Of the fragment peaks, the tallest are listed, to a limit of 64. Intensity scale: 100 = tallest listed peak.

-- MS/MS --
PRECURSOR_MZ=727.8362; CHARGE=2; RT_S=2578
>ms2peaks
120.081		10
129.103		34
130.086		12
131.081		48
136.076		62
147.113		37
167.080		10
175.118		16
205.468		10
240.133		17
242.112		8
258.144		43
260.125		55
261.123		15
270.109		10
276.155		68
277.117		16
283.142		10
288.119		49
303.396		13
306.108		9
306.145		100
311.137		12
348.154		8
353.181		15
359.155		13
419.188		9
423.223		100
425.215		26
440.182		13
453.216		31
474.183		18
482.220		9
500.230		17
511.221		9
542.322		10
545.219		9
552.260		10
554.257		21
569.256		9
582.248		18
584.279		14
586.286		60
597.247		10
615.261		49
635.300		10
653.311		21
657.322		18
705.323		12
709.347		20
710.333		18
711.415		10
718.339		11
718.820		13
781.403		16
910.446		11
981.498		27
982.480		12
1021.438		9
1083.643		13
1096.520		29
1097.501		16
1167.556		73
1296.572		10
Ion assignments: 147.113 y1 +K; 276.155 y2 +E; 552.260 y4 +FE; 653.311 y5 +T; 781.403 y6 +K; 910.446 y7 +E; 981.498 y8 +A; 1096.520 y9 +D; 1167.556 y10 +A; 584.279 y10^2; 1296.572 y11 +E; 288.119 b2 +(cam)-TE; 359.155 b3 +A; 474.183 b4 +D; 545.219 b5 +A; 129.103 y1-H2O; 130.086 y1-NH3; 258.144 y2-H2O; 635.300 y5-H2O; 270.109 b2-H2O; 131.081 a1; 260.125 a2; 718.820 parent-H2O^2; 277.117 FE internal; 120.081 immonium F
Match: (cam)-TEADAEKTFEEK (confidence 85%)
Theoretical neutral mass: 1453.6573 Da | Precursor error: +0.4 ppm | Intensity explained: 44% | Bond coverage: 10 of 11 | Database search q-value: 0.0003 | Measured neutral mass: 1453.658 Da | Residues the ladder does not order: F9-E10

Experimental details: The sample originates from Homo sapiens. Conditions of this sample: material: anti-Flag immunoprecipitate from whole-cell lysate; extract: Flag affinity pull-down, SDS-PAGE gel bands. Protease for the digest: trypsin. These are HCD spectra acquired on Q Exactive HF.